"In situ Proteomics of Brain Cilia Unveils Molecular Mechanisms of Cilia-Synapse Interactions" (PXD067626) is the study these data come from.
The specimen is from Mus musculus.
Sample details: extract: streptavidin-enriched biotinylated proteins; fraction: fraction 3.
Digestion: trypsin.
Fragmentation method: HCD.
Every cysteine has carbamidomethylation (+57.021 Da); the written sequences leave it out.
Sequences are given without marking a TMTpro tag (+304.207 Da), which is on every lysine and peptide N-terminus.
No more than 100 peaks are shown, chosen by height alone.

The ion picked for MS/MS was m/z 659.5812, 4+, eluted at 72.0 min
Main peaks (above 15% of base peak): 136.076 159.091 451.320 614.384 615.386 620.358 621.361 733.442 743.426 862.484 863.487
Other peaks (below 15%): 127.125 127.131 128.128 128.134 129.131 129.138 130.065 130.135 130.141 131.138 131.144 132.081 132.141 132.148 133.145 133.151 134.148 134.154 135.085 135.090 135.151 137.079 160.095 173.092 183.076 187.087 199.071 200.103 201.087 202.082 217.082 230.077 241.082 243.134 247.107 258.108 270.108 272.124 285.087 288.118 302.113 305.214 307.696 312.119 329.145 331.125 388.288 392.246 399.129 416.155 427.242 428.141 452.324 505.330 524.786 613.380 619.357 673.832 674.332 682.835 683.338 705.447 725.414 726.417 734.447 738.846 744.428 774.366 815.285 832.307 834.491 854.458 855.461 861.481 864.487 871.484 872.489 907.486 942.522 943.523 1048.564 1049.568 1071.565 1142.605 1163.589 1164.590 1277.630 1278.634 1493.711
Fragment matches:
| m/z | ion |
|---|---|
| 451.320 | y1 |
| 614.384 | y2 |
| 307.696 | y2++ |
| 743.426 | y3 |
| 871.484 | y4 |
| 942.522 | y5 |
| 1071.565 | y6 |
| 1142.605 | y7 |
| 392.246 | b1 |
| 505.330 | b2 |
| 620.358 | b3 |
| 733.442 | b4 |
| 862.484 | b5 |
| 1048.564 | b6 |
| 1163.589 | b7 |
| 1277.630 | b8 |
| 1493.711 | b10 |
| 725.414 | y3-H2O |
| 854.458 | y4-NH3 |
| 427.242 | y4-H2O++ |
| 705.447 | a4 |
| 834.491 | a5 |
| 173.092 | internal EA-CO |
| 183.076 | internal EA-H2O |
| 199.071 | internal SE-H2O |
| 200.103 | internal AQ |
| 201.087 | internal EA |
| 202.082 | internal NS |
| 217.082 | internal SE |
| 230.077 | internal DN |
| 243.134 | internal LE |
| 258.108 | internal QE |
| 270.108 | internal SEA-H2O |
| 272.124 | internal AEA |
| 288.118 | internal SEA |
| 302.113 | internal WD |
| 329.145 | internal EAQ |
| 331.125 | internal NSE |
| 416.155 | internal WDN |
| 136.076 | Y immonium |
| 159.091 | W immonium |
| 305.214 | intact tag |
| 127.125 | reporter |
| 127.131 | reporter |
| 128.128 | reporter |
| 128.134 | reporter |
| 129.131 | reporter |
| 129.138 | reporter |
| 130.135 | reporter |
| 130.141 | reporter |
| 131.138 | reporter |
| 131.144 | reporter |
| 132.141 | reporter |
| 132.148 | reporter |
| 133.145 | reporter |
| 133.151 | reporter |
| 134.148 | reporter |
| 134.154 | reporter |
| 135.151 | reporter |
| 137.079 | Y immonium isotope |
| 160.095 | W immonium isotope |
| 452.324 | y1 isotope |
| 615.386 | y2 isotope |
| 621.361 | b3 isotope |
| 726.417 | y3-H2O isotope |
| 734.447 | b4 isotope |
| 744.428 | y3 isotope |
| 855.461 | y4-NH3 isotope |
| 863.487 | b5 isotope |
| 864.487 | b5 2nd isotope |
| 872.489 | y4 isotope |
| 943.523 | y5 isotope |
| 1049.568 | b6 isotope |
| 1164.590 | b7 isotope |
| 1278.634 | b8 isotope |
Putative IDs:
1) SLDLEWDNSEAEAQEYK | 0.99
Modifications: only the fixed ones
Monoisotopic mass: 2634.2946 Da
Precursor mass error: +0.4 ppm
Bond coverage: 15 of 16
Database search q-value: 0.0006
Organism: Mus musculus
Precursor neutral mass: 2634.296 Da
Termini: one end was not made by the enzyme